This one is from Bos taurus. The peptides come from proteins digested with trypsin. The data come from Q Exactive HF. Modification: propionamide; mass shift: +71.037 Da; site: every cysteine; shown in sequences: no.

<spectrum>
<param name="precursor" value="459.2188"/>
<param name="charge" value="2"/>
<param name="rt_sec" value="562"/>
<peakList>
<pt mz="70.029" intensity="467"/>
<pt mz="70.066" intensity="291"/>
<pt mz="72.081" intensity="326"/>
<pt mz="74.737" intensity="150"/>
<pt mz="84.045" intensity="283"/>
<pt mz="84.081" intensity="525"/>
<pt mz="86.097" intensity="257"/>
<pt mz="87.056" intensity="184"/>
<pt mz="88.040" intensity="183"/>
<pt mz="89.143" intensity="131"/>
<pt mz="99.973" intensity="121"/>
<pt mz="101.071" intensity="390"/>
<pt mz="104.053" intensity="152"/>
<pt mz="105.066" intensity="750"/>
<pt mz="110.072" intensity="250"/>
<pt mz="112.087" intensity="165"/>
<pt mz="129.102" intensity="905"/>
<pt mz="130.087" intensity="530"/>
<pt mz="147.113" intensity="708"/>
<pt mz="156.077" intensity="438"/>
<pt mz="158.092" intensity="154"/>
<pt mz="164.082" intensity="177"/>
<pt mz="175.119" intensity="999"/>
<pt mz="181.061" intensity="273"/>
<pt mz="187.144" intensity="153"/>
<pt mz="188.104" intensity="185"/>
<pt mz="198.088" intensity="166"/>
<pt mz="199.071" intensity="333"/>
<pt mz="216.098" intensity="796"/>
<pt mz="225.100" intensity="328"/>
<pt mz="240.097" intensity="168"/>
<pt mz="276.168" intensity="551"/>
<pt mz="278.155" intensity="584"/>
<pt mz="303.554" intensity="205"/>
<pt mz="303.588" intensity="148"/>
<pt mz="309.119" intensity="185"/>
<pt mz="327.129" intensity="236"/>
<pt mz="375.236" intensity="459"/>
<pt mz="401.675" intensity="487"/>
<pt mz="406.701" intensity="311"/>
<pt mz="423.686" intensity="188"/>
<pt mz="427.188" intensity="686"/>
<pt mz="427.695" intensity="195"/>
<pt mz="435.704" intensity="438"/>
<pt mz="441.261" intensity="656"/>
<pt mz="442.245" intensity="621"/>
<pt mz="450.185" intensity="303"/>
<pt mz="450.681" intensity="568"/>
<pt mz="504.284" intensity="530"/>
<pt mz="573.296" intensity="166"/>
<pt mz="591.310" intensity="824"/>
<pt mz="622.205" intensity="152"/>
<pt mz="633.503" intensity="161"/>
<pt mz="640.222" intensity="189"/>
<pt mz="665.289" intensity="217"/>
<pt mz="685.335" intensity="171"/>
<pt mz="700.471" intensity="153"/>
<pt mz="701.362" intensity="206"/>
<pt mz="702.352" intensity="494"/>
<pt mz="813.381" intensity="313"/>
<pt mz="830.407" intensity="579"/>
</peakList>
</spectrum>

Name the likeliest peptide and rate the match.
SQQ(-nh3)SEVTR (confidence 0.85) or SQ(-nh3)QSEVTR (confidence 0.05)
The site of the modification is ambiguous.

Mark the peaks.
72.081 imm V, 84.045 imm E-H2O, 101.071 imm Q, 112.087 imm R-NH3, 158.092 y1-NH3, 175.119 y1, 188.104 a2, 198.088 b2-H2O, 199.071 b2-NH3, 216.098 b2, 276.168 y2, 309.119 b3-H2O, 327.129 b3, 375.236 y3, 406.701 y7-H2O 2+, 504.284 y4, 573.296 y5-H2O, 591.310 y5, 702.352 y6, 813.381 y7-NH3, 830.407 y7

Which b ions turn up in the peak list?
b2 and b3.

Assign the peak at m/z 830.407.
The peak at m/z 830.407 is y7: the last 7 residues (QQSEVTR), charge 1+.

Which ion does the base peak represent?
The peak at m/z 175.119 belongs to y1, i.e. the last residue (R), charge 1+.

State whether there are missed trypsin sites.
None were missed.